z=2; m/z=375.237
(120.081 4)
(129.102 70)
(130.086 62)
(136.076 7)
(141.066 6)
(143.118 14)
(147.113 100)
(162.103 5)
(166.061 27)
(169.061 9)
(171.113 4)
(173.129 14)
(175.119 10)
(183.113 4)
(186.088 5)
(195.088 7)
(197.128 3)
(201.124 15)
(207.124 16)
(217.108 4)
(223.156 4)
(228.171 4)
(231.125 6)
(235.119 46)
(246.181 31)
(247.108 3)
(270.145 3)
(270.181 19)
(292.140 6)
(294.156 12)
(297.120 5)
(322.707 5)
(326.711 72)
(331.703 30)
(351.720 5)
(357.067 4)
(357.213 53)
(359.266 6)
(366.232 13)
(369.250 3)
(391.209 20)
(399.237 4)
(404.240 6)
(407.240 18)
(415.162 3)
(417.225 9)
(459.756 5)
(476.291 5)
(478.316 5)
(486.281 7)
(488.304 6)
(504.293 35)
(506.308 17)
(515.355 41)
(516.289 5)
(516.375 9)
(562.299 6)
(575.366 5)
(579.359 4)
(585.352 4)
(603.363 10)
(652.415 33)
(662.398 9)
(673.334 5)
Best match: IGVHVPK - 90%
Chemical formula: C35H60N10O8
Monoisotopic mass: 748.4596 Da
Bond coverage: 5 of 6
Measured neutral mass: 748.459 Da
Specificity: one end was not made by the enzyme
Peak assignments:
y1 147.113
y1-H2O 129.102
y1-NH3 130.086
b3 270.181
b4 407.240
b5 506.308
a2 143.118
prec-H2O 2+ 366.232
internal GVH 294.156
b6 603.363
b5-H2O 488.304
a5 478.316
a6 575.366
b6-H2O 585.352
y5 579.359
b2 171.113

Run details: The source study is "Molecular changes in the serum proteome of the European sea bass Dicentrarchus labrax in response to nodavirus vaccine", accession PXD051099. The sample material stems from Dicentrarchus labrax. Sample details: material: blood serum. The digestion used trypsin. The data come from Orbitrap Exploris 480.